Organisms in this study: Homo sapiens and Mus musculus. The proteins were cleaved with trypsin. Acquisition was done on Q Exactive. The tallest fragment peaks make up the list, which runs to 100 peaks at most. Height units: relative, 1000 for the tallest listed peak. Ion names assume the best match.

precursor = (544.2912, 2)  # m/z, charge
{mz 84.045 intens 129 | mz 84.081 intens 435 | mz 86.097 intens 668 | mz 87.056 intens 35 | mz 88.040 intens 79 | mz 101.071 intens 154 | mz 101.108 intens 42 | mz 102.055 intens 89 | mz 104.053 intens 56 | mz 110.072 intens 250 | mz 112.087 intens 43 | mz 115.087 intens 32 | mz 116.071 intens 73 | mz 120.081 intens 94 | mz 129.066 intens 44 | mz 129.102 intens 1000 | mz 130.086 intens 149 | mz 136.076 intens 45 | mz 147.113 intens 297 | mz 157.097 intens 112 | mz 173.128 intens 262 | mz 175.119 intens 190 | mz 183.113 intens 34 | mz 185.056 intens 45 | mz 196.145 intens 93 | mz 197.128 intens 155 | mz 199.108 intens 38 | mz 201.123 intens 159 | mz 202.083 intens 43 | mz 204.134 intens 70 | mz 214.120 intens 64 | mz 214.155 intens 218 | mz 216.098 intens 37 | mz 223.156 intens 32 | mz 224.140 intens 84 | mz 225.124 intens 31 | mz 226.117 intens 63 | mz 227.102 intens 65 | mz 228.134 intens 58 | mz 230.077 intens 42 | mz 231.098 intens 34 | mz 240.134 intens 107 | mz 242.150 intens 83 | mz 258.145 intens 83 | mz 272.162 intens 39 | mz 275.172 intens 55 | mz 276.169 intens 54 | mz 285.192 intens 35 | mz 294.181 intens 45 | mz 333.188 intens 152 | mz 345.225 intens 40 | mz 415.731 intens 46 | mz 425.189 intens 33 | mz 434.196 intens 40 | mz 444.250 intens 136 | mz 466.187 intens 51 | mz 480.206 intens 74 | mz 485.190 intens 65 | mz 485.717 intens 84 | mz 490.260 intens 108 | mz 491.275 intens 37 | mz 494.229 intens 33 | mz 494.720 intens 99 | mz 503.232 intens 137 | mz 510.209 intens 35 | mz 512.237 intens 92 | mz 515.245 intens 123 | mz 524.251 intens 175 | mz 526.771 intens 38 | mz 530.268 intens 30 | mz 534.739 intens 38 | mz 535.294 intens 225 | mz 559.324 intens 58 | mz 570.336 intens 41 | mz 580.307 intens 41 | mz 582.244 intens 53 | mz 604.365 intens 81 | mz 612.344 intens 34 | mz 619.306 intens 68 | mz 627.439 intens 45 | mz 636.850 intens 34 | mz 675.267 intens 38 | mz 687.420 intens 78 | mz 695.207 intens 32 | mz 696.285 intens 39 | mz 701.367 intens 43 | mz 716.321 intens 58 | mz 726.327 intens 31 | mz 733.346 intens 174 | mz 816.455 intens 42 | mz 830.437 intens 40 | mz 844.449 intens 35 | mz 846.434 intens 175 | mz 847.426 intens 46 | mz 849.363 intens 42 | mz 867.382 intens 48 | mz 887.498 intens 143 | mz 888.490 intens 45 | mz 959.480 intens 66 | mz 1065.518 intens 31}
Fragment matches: 84.045 = imm. E-H2O; 84.081 = imm. K-NH3; 86.097 = imm. L/I; 87.056 = imm. N; 101.071 = a1; 101.108 = imm. K; 102.055 = imm. E; 129.102 = y1-H2O; 130.086 = y1-NH3; 147.113 = y1; 214.155 = a2; 224.140 = b2-H2O; 225.124 = b2-NH3; 242.150 = b2; 258.145 = y2-NH3; 275.172 = y2; 490.260 = y4; 535.294 = precursor-H2O^2; 580.307 = b5-H2O; 619.306 = y5; 716.321 = y6-NH3; 733.346 = y6; 846.434 = y7
Peptide call: QLLNESQQK (very high)
Modified residues: none
Molecular formula: C45H78N14O17
Mass error: +0.8 ppm
Intensity explained: 45%
Backbone bonds with an ion: 6 of 8
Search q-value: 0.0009
Observed mass: 1086.568 Da
Residues the ladder does not order: Q1-L2, S6-Q7
Looks chimeric with: TVAEKVDAVR (2+), giving 175.119 = y1; 201.123 = b2; 272.162 = b3; 345.225 = y3; 559.324 = y5; 816.455 = y7; 887.498 = y8